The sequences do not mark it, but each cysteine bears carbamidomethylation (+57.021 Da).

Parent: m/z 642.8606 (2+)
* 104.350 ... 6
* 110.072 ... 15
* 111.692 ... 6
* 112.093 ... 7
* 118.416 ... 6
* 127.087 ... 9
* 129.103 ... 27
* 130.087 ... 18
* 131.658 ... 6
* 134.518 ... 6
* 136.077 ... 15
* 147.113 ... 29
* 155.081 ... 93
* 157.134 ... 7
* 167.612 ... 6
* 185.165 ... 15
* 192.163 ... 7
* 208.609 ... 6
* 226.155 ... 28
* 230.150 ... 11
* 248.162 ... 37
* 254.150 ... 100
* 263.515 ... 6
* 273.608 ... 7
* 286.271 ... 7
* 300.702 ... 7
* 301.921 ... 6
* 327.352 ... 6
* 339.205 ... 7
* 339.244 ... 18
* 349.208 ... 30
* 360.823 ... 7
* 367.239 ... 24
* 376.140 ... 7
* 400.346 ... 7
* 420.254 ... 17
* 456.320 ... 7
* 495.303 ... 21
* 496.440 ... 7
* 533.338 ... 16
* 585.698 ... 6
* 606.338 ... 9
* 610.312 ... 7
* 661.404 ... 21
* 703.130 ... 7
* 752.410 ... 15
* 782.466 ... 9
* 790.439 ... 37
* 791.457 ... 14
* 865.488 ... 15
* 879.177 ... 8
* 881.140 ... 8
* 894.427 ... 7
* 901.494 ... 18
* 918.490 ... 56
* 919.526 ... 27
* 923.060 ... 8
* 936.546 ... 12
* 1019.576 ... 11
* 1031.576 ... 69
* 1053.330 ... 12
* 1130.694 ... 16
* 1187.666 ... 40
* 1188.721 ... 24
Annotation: 147.113 (y1 +K) | 248.162 (y2 +T) | 349.208 (y3 +T) | 420.254 (y4 +A) | 533.338 (y5 +L) | 790.439 (y7 +EQ) | 918.490 (y8 +Q) | 1031.576 (y9 +L) | 1187.666 (y11 +GV) | 155.081 (b2 +PG) | 254.150 (b3 +V) | 367.239 (b4 +L) | 865.488 (b8) | 129.103 (y1-H2O) | 130.087 (y1-NH3) | 230.150 (y2-H2O) | 127.087 (a2) | 226.155 (a3)
Peptide: PGVLQEQLATTK
Probability correct: 0.99
Mods: none
Elemental formula: C56H97N15O19
Intensity explained: 58%
Backbone bonds with an ion: 10 of 11
Residues the ladder does not order: E6-Q7

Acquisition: Sample from Homo sapiens. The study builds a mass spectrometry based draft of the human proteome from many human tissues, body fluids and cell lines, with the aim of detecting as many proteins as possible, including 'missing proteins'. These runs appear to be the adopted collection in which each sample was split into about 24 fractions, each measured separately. Fragmented by HCD.